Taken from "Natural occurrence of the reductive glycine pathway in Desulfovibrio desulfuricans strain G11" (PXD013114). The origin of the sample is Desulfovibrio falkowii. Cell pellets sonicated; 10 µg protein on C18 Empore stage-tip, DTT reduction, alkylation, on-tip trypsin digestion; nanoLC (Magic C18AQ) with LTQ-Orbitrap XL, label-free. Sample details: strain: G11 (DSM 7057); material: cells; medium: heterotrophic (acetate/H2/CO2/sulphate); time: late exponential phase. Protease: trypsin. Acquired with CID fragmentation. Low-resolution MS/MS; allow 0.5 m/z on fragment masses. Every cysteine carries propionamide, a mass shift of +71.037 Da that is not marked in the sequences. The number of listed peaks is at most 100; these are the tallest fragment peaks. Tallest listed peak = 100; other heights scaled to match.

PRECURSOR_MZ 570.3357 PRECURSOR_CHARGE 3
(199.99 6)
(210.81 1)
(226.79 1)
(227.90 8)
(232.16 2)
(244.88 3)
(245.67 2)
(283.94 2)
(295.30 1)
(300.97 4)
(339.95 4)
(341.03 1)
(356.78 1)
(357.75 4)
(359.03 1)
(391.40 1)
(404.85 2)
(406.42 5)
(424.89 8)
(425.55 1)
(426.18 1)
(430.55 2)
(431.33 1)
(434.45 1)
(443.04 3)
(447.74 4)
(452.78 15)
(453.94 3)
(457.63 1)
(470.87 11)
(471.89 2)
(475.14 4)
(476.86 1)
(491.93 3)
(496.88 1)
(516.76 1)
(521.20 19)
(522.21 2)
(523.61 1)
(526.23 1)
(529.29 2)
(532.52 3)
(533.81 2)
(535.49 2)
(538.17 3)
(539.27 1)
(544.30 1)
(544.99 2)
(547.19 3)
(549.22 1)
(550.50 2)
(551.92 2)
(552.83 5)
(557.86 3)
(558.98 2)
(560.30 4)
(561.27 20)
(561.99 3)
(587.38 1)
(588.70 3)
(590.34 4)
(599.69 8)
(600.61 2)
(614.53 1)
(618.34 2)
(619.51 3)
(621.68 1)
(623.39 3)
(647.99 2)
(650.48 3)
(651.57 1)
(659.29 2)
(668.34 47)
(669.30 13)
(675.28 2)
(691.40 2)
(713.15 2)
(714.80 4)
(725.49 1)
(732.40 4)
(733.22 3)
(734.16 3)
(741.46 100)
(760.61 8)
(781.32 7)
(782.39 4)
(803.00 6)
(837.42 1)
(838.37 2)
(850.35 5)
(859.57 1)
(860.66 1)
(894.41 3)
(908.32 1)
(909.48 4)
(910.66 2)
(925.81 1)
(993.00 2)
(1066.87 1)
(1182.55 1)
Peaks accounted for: y15^2 at 741.46; b9 at 850.35; b10^2 at 475.14
Candidate sequences:
- NIGGGKPLIVTDQGIVK	0.99
Elemental formula: C76H133N21O23 | Share of listed intensity explained: 23% | Bond coverage: 3 of 16 | Protein: Iron-containing alcohol dehydrogenase (Defa_02480, A0ABQ0E565) | Protein positions: 38-54 | Species: Desulfovibrio falkowii | Observed mass: 1707.985 Da